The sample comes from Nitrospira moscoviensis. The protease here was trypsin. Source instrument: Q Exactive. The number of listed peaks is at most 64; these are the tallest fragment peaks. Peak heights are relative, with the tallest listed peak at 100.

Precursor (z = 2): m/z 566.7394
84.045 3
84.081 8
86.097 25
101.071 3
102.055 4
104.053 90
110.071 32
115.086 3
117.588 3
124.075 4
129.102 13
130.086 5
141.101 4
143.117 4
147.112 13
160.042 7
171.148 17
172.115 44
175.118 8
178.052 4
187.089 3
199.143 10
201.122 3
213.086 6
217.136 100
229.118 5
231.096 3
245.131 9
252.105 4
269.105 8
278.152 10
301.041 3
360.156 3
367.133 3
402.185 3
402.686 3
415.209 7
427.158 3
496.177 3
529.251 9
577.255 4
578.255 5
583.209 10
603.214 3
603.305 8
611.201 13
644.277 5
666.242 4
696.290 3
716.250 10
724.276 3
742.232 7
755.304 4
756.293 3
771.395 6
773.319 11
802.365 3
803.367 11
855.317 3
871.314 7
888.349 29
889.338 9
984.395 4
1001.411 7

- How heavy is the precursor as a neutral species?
  From (m/z − 1.00728) × 2 we get 1131.464 Da.

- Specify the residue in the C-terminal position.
  Lysine (K)

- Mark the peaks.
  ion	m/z
y1	147.112
y2	278.152
y3	415.209
y4	529.251
y5	644.277
y6	773.319
y7	888.349
b2	245.131
b3	360.156
b7	855.317
y1-H2O	129.102
y1-NH3	130.086
y6-H2O	755.304
y6-NH3	756.293
y7-NH3	871.314
y8-NH3	984.395
a2	217.136
int LD-CO	201.122
int LD	229.118
int NH	252.105
int HM	269.105
int DNH	367.133
int EDNH	496.177
immonium E-H2O	84.045
immonium K-NH3	84.081
immonium L/I	86.097
immonium E	102.055
immonium M	104.053
immonium H	110.071

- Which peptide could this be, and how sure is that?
  MLDEDNHMK
ID confidence: 99%

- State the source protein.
  Protein translocase subunit SecD (secD, A0A0K2GGE0), residues 209 to 217.

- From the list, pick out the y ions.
  y1, y2, y3, y4, y5, y6 and y7.

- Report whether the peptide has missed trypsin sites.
  None present.